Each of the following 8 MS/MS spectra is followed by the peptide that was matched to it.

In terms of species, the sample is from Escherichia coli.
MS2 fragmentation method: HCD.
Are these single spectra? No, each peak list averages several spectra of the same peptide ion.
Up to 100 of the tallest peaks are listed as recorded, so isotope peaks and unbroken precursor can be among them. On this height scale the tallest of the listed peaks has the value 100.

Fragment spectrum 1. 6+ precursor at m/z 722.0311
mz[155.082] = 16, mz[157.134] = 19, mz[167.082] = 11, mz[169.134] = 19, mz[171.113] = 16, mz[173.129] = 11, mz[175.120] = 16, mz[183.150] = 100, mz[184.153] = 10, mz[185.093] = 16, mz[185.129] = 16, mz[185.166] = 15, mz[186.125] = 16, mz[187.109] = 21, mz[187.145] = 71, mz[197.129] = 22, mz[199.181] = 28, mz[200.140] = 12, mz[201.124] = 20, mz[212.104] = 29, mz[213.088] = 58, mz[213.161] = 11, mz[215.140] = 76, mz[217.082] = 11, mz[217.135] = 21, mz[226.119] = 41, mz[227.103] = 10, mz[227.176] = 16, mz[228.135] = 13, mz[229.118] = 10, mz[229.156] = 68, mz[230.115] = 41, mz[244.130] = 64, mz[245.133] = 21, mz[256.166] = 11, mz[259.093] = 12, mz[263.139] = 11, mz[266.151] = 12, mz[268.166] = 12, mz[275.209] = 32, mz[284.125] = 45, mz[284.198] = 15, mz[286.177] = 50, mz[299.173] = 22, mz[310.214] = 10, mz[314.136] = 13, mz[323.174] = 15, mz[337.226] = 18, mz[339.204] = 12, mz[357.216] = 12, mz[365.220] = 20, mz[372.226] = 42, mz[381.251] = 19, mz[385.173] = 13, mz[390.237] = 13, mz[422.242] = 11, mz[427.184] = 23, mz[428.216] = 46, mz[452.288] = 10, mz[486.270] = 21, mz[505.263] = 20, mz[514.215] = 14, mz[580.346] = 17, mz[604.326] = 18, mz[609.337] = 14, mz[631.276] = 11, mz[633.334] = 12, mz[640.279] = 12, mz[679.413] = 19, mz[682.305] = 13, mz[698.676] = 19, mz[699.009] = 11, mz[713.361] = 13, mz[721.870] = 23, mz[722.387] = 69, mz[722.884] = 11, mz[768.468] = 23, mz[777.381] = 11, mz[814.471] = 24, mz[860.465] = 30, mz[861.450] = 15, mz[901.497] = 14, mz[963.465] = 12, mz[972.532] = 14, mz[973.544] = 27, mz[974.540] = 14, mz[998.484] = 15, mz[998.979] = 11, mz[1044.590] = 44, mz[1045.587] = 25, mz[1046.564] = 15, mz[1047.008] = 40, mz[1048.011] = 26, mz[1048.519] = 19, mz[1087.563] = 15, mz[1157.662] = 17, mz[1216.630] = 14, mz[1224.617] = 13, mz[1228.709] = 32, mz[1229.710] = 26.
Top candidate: IGQPLAVSTETFVTPDAEPAPLPAEEIEAEHDASPLVDDKK, probability 0.90
Mods: none
Chemical formula: C191H300N46O68
Backbone bonds with an ion: 16 of 40
Species: Escherichia coli
Marked peaks:
* 171.113 = b2
* 187.109 = y3-NH3^2
* 244.130 = y4-H2O^2
* 266.151 = int(PAP)
* 275.209 = y2
* 284.125 = int(PDA)
* 284.198 = int(LAV)
* 299.173 = b3
* 310.214 = int(PLV)
* 314.136 = int(TPD)
* 339.204 = int(QPL)
* 372.226 = y3-H2O
* 381.251 = int(PLAV)
* 385.173 = int(TPDA)
* 390.237 = y3
* 427.184 = int(PAEE)
* 505.263 = y4
* 580.346 = b6
* 604.326 = y5
* 679.413 = b7
* 777.381 = y14^2
* 814.471 = y7
* 901.497 = y8
* 972.532 = y9
* 998.484 = y18^2
* 998.979 = y18^2 13C
* 1047.008 = y19^2
* 1087.563 = y10
* 1224.617 = y11

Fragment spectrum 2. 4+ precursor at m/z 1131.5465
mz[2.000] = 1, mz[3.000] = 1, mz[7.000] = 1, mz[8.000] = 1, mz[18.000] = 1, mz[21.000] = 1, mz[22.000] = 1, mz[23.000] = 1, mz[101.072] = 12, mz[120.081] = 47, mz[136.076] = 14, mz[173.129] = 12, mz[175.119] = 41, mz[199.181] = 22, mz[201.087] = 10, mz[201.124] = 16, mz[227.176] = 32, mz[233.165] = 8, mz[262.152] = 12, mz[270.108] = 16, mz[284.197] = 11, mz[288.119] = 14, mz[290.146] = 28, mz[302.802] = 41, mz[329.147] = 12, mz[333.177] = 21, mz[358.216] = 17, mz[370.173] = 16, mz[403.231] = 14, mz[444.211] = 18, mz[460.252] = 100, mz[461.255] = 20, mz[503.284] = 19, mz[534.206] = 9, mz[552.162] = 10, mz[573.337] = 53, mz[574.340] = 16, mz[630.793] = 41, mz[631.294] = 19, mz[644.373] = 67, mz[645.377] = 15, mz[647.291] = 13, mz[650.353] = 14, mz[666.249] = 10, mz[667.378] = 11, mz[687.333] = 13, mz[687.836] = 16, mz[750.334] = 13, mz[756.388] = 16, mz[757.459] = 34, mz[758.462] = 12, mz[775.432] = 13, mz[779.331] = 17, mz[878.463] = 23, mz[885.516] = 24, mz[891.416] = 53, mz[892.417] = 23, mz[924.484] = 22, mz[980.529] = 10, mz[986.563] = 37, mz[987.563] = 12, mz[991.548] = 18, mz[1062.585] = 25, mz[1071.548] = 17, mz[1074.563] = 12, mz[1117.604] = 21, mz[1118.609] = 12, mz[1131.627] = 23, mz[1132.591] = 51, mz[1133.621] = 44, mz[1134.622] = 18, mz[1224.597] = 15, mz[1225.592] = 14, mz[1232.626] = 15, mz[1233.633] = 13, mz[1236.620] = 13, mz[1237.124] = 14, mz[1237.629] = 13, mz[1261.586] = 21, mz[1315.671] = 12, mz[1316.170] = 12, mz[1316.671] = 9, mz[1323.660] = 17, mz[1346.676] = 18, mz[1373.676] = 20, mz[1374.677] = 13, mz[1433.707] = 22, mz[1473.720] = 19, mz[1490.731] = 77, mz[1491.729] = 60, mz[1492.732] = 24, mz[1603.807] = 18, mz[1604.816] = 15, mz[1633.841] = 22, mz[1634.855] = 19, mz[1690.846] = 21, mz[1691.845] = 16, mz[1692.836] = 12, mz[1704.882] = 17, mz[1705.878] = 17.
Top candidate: IIMMC[Carbamidomethyl]EIPSNALLAEQFLEYFDGFSIGSNDMTQLALGLDR, probability 0.99
Mods: carbamidomethylation on C5
Chemical formula: C200H312N48O63S4
Backbone bonds with an ion: 20 of 39
Species: Escherichia coli
Marked peaks:
* 101.072 = immonium Q
* 120.081 = immonium F
* 136.076 = immonium Y
* 173.129 = int(SI-CO)
* 175.119 = y1
* 199.181 = a2
* 201.087 = int(AE)
* 201.124 = int(SI)
* 227.176 = b2
* 284.197 = int(LGL)
* 290.146 = y2
* 329.147 = int(AEQ)
* 358.216 = b3
* 370.173 = int(PSNA)
* 403.231 = y3
* 460.252 = y4
* 461.255 = y4 13C
* 534.206 = int(MC[Carbamidomethyl]EI)
* 552.162 = int(MMC[Carbamidomethyl]E)
* 573.337 = y5
* 574.340 = y5 13C
* 644.373 = y6
* 645.377 = y6 13C
* 757.459 = y7
* 758.462 = y7 13C
* 885.516 = y8
* 891.416 = b7
* 892.417 = b7 13C
* 986.563 = y9
* 987.563 = y9 13C
* 1117.604 = y10
* 1118.609 = y10 13C
* 1232.626 = y11
* 1233.633 = y11 13C
* 1346.676 = y12
* 1373.676 = b12
* 1374.677 = b12 13C
* 1433.707 = y13
* 1490.731 = y14
* 1491.729 = y14 13C
* 1492.732 = y14 13C2
* 1603.807 = y15
* 1604.816 = y15 13C
* 1690.846 = y16
* 1691.845 = y16 13C
* 1692.836 = y16 13C2

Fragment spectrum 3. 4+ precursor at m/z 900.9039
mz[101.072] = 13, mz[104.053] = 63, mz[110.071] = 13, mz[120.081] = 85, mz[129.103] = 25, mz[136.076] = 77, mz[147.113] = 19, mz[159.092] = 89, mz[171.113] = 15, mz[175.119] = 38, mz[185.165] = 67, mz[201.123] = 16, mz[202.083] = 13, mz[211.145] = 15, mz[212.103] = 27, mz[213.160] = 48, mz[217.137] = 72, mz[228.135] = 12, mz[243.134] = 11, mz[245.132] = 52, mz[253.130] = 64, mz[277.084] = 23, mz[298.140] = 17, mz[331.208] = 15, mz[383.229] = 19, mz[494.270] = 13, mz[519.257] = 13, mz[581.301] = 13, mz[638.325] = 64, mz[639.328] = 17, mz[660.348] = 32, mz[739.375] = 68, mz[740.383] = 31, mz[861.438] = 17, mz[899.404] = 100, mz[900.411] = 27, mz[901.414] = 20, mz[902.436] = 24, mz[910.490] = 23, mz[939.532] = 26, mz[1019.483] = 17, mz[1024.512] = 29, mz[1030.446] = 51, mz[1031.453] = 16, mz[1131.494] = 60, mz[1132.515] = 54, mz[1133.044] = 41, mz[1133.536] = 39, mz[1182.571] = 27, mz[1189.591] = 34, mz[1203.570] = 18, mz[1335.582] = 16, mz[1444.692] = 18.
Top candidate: IVSTIEDMQWMVDTVNSMANGFTMC[Carbamidomethyl]TGSYGVR, probability 0.90
Mods: carbamidomethylation on C25
Chemical formula: C152H238N40O51S5
Backbone bonds with an ion: 11 of 31
Species: Escherichia coli
Marked peaks:
* 101.072 = immonium Q
* 104.053 = immonium M
* 120.081 = immonium F
* 136.076 = immonium Y
* 159.092 = immonium W
* 175.119 = y1
* 185.165 = a2
* 201.123 = int(TV)
* 202.083 = int(NS)
* 213.160 = b2
* 243.134 = int(IE)
* 331.208 = y3
* 383.229 = b4-H2O
* 494.270 = y4
* 581.301 = y5
* 638.325 = y6
* 639.328 = y6 13C
* 739.375 = y7
* 740.383 = y7 13C
* 1030.446 = y9
* 1031.453 = y9 13C
* 1131.494 = y10
* 1132.515 = y10 13C
* 1133.536 = y10 13C2
* 1203.570 = b10
* 1335.582 = y12

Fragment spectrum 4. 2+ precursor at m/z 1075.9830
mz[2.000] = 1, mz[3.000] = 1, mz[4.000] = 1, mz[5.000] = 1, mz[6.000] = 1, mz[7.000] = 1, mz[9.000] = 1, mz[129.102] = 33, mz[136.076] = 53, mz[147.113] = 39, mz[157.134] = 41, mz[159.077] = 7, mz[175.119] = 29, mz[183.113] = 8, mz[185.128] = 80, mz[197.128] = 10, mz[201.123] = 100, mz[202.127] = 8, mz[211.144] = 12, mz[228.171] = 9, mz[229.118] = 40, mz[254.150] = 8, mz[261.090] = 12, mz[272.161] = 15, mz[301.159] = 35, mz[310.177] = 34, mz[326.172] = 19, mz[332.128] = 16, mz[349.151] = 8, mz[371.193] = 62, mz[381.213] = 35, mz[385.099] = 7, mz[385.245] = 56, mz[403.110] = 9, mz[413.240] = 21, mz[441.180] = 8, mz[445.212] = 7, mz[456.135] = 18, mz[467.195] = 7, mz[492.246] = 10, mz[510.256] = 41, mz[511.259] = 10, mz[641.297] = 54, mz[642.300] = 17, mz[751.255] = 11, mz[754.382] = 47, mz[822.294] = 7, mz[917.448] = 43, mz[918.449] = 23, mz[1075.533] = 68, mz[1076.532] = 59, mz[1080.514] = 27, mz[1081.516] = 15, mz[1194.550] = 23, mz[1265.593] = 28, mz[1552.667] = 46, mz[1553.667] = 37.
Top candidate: IADIAN[Deamidated]N[Deamidated]GDANYYLMEAYK, probability 0.99
Mods: deamidation on N6 and deamidation on N7
Chemical formula: C95H139N21O34S
Backbone bonds with an ion: 13 of 18
Marked peaks:
* 129.102 = y1-H2O
* 136.076 = immonium Y
* 147.113 = y1
* 157.134 = a2
* 185.128 = b2
* 201.123 = int(DI-CO)
* 202.127 = int(DI-CO) 13C
* 229.118 = int(DI)
* 261.090 = int(ME)
* 272.161 = a3
* 310.177 = y2
* 332.128 = int(MEA)
* 349.151 = int(ANY)
* 371.193 = int(ADIA)
* 381.213 = y3
* 385.245 = a4
* 403.110 = int(N[Deamidated]N[Deamidated]GD)
* 413.240 = b4
* 441.180 = int(NYY)
* 445.212 = int(LMEA)
* 492.246 = y4-H2O
* 510.256 = y4
* 511.259 = y4 13C
* 641.297 = y5
* 642.300 = y5 13C
* 754.382 = y6
* 917.448 = y7
* 918.449 = y7 13C
* 1080.514 = y8
* 1081.516 = y8 13C
* 1194.550 = y9
* 1265.593 = y10
* 1552.667 = y13
* 1553.667 = y13 13C

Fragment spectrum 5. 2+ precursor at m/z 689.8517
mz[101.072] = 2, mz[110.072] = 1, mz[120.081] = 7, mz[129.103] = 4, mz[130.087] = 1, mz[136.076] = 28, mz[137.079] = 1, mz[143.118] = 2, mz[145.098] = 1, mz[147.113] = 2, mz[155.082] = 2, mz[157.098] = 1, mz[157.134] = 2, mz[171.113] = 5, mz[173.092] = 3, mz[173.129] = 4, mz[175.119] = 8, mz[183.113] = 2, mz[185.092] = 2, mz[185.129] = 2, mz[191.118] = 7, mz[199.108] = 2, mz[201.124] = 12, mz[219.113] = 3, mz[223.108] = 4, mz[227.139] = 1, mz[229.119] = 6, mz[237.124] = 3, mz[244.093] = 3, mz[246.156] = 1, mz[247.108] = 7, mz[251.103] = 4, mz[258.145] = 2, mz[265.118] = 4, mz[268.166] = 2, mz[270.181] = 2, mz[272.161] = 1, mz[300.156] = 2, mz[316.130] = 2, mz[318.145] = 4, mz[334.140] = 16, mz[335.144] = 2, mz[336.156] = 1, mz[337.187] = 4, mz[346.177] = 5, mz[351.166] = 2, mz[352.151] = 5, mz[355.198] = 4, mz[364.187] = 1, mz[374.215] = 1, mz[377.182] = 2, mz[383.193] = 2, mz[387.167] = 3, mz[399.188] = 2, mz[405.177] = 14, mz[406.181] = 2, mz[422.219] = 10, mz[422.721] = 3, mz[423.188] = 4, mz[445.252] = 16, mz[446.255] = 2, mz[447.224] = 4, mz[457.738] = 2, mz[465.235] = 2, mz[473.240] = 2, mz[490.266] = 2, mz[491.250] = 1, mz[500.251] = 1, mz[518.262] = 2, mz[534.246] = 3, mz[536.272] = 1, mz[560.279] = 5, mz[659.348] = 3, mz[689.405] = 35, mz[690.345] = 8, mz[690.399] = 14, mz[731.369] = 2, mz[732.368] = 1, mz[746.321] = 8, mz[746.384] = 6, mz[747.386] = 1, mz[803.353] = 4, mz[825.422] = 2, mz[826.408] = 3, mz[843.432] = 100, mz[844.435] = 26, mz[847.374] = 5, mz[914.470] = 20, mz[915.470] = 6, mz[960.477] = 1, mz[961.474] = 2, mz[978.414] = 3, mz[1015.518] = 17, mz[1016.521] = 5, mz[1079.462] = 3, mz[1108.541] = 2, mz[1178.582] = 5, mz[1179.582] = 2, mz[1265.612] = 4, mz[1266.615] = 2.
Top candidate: ISYTAPSVDAQAR, probability 0.99
Mods: none
Chemical formula: C59H95N17O21
Backbone bonds with an ion: 12 of 12
Marked peaks:
* 101.072 = immonium Q
* 136.076 = immonium Y
* 137.079 = immonium Y 13C
* 145.098 = int(TA-CO)
* 155.082 = int(TA-H2O)
* 157.098 = int(PS-CO)
* 173.092 = int(TA)
* 173.129 = a2
* 175.119 = y1
* 183.113 = b2-H2O
* 185.092 = int(PS)
* 201.124 = b2
* 223.108 = int(SY-CO)
* 237.124 = int(YT-CO)
* 246.156 = y2
* 247.108 = int(YT-H2O)
* 251.103 = int(SY)
* 265.118 = int(YT)
* 318.145 = int(YTA-H2O)
* 334.140 = int(SYT-H2O)
* 335.144 = int(SYT-H2O) 13C
* 336.156 = int(YTA)
* 346.177 = b3-H2O
* 352.151 = int(SYT)
* 355.198 = int(APSV)
* 364.187 = b3
* 374.215 = y3
* 399.188 = int(PSVD)
* 422.219 = y8^2
* 422.721 = y8^2 13C
* 423.188 = int(SYTA)
* 445.252 = y4
* 446.255 = y4 13C
* 447.224 = b4-H2O
* 457.738 = y9^2
* 465.235 = b4
* 518.262 = b5-H2O
* 536.272 = b5
* 560.279 = y5
* 659.348 = y6
* 746.384 = y7
* 747.386 = y7 13C
* 825.422 = y8-H2O
* 826.408 = y8-NH3
* 843.432 = y8
* 844.435 = y8 13C
* 914.470 = y9
* 915.470 = y9 13C
* 1015.518 = y10
* 1016.521 = y10 13C
* 1178.582 = y11
* 1179.582 = y11 13C
* 1265.612 = y12
* 1266.615 = y12 13C

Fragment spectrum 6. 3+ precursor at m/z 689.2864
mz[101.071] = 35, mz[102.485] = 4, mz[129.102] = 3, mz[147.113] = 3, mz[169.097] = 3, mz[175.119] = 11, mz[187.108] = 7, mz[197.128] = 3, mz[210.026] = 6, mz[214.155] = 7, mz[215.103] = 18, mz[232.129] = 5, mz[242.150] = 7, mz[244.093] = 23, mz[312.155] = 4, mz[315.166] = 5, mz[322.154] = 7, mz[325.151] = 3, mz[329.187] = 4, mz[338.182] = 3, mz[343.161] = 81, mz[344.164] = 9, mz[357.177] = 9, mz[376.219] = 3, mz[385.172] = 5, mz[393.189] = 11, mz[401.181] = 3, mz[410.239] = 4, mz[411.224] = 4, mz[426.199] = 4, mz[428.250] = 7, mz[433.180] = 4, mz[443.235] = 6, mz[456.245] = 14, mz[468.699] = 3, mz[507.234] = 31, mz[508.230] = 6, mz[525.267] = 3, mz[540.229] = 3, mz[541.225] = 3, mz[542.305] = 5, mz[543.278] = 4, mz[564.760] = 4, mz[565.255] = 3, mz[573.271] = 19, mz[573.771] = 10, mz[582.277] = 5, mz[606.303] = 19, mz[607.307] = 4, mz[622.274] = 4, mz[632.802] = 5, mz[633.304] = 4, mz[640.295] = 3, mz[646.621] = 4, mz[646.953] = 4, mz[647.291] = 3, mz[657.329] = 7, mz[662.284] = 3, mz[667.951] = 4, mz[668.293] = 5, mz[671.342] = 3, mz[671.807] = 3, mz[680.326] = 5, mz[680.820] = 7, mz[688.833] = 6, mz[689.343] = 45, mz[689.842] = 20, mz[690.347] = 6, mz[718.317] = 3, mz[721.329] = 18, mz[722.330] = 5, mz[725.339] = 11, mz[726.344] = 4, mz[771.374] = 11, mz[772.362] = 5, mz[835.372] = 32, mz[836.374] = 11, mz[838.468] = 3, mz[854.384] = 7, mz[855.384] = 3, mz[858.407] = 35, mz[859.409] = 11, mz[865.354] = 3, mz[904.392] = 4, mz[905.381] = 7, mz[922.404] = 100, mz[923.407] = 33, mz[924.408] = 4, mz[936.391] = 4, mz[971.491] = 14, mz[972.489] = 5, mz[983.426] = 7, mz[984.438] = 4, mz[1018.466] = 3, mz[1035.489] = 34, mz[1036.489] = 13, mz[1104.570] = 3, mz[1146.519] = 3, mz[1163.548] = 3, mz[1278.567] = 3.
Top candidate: IRDEM[Oxidation]GM[Oxidation]AM[Oxidation]EEGC[Carbamidomethyl]GIYR, probability 0.90
Mods: oxidation on M5, oxidation on M7, oxidation on M9 and carbamidomethylation on C13
Chemical formula: C81H132N24O31S4
Backbone bonds with an ion: 8 of 16
Marked peaks:
* 175.119 = y1
* 338.182 = y2
* 433.180 = b7^2
* 468.699 = b8^2
* 667.951 = precursor-CH4SO^3
* 668.293 = precursor-CH4SO^3 13C
* 718.317 = b6
* 725.339 = y6
* 726.344 = y6 13C
* 854.384 = y7
* 855.384 = y7 13C
* 865.354 = b7
* 936.391 = b8
* 983.426 = y8
* 984.438 = y8 13C

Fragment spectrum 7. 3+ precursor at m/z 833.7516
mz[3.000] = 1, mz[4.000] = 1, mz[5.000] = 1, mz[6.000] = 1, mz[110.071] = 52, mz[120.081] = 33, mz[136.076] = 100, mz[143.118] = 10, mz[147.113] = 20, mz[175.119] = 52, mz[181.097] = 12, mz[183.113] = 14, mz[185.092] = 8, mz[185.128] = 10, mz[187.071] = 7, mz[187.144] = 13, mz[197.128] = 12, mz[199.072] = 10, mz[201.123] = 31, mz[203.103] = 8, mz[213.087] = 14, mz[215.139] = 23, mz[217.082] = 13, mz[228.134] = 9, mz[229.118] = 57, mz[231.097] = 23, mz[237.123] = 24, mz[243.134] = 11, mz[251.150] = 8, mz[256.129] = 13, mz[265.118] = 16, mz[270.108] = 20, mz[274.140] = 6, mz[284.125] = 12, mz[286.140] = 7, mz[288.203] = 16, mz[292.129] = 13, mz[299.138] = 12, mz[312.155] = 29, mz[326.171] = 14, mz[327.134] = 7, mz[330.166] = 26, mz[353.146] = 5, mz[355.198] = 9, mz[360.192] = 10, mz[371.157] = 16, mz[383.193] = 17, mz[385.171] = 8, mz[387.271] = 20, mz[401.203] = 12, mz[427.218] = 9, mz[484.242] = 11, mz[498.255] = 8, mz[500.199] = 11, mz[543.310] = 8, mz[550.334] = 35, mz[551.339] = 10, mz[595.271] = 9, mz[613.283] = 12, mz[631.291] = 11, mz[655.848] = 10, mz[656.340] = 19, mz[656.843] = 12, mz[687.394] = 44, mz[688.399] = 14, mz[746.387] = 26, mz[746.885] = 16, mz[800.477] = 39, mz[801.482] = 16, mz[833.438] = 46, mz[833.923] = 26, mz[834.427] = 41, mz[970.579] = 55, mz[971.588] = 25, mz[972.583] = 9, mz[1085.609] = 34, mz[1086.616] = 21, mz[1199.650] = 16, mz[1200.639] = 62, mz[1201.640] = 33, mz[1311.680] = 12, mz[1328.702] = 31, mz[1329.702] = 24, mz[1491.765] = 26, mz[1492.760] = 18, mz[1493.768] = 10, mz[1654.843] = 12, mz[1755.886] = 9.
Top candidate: IDTATELTYYQN[Deamidated]DGILHYVIR, probability 0.99
Mods: deamidation on N12
Chemical formula: C113H171N27O37
Backbone bonds with an ion: 15 of 20
Species: Escherichia coli
Marked peaks:
* 110.071 = immonium H
* 136.076 = immonium Y
* 175.119 = y1
* 187.144 = int(LT-CO)
* 197.128 = int(LT-H2O)
* 199.072 = int(DT-H2O)
* 201.123 = a2
* 203.103 = int(TE-CO)
* 213.087 = int(TE-H2O)
* 215.139 = int(LT)
* 217.082 = int(DT)
* 229.118 = b2
* 231.097 = int(TE)
* 237.123 = int(TY-CO)
* 243.134 = int(EL)
* 251.150 = int(LH)
* 256.129 = int(TAT-H2O)
* 265.118 = int(TY)
* 274.140 = int(TAT)
* 286.140 = int(DGI)
* 288.203 = y2
* 292.129 = int(YQ)
* 299.138 = int(YY-CO)
* 312.155 = b3-H2O
* 327.134 = int(YY)
* 330.166 = b3
* 383.193 = b4-H2O
* 387.271 = y3
* 401.203 = b4
* 484.242 = b5-H2O
* 543.310 = y9^2
* 550.334 = y4
* 551.339 = y4 13C
* 613.283 = b6-H2O
* 631.291 = b6
* 655.848 = y11-H2O^2
* 656.340 = y11-NH3^2
* 656.843 = y11-NH3^2 13C
* 687.394 = y5
* 688.399 = y5 13C
* 746.387 = y12^2
* 746.885 = y12^2 13C
* 800.477 = y6
* 801.482 = y6 13C
* 970.579 = y8
* 971.588 = y8 13C
* 972.583 = y8 13C2
* 1085.609 = y9
* 1086.616 = y9 13C
* 1200.639 = y10
* 1201.640 = y10 13C
* 1311.680 = y11-NH3
* 1328.702 = y11
* 1329.702 = y11 13C
* 1491.765 = y12
* 1492.760 = y12 13C
* 1493.768 = y12 13C2

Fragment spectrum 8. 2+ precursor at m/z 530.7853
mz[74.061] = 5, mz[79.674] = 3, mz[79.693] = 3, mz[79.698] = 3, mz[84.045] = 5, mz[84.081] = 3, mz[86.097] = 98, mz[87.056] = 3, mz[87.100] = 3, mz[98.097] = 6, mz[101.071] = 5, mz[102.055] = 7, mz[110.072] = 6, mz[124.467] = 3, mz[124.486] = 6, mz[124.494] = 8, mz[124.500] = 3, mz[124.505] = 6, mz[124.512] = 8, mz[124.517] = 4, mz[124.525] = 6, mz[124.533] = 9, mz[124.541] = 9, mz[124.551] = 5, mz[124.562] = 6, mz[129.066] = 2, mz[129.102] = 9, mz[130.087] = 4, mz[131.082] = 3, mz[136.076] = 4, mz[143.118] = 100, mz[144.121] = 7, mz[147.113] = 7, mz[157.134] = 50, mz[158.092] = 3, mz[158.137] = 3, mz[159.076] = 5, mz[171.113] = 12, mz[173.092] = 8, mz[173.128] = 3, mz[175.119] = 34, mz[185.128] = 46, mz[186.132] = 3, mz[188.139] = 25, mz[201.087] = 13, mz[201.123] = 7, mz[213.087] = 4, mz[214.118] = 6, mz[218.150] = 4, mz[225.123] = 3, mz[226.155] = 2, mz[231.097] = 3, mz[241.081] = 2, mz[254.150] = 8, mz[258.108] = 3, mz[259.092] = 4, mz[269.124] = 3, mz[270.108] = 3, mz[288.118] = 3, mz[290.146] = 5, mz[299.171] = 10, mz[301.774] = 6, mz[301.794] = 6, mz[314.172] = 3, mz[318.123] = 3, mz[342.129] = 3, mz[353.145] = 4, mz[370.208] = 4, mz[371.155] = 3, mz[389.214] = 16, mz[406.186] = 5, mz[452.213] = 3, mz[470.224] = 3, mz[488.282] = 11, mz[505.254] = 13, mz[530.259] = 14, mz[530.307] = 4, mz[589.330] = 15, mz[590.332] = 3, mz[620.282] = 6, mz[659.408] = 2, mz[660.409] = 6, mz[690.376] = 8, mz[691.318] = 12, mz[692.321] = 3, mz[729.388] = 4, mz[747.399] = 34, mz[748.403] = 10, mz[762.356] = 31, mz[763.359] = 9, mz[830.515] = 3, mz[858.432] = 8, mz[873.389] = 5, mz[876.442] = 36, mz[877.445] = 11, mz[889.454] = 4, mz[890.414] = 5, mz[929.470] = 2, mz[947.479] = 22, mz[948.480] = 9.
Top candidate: IAEGTTVVDR, probability 0.99
Mods: none
Chemical formula: C44H77N13O17
Backbone bonds with an ion: 9 of 9
Species: Escherichia coli
Marked peaks:
* 74.061 = immonium T
* 84.045 = immonium E-H2O
* 86.097 = immonium L/I
* 87.100 = immonium L/I 13C
* 102.055 = immonium E
* 131.082 = int(GT-CO)
* 157.134 = a2
* 158.092 = y1-NH3
* 158.137 = a2 13C
* 159.076 = int(GT)
* 173.092 = int(AE-CO)
* 173.128 = int(TV-CO)
* 175.119 = y1
* 185.128 = b2
* 186.132 = b2 13C
* 201.087 = int(AE)
* 201.123 = int(TV)
* 258.108 = int(AEG)
* 270.108 = int(EGT-H2O)
* 288.118 = int(EGT)
* 290.146 = y2
* 314.172 = b3
* 389.214 = y3
* 488.282 = y4
* 589.330 = y5
* 590.332 = y5 13C
* 690.376 = y6
* 729.388 = y7-H2O
* 747.399 = y7
* 748.403 = y7 13C
* 858.432 = y8-H2O
* 876.442 = y8
* 877.445 = y8 13C
* 929.470 = y9-H2O
* 947.479 = y9
* 948.480 = y9 13C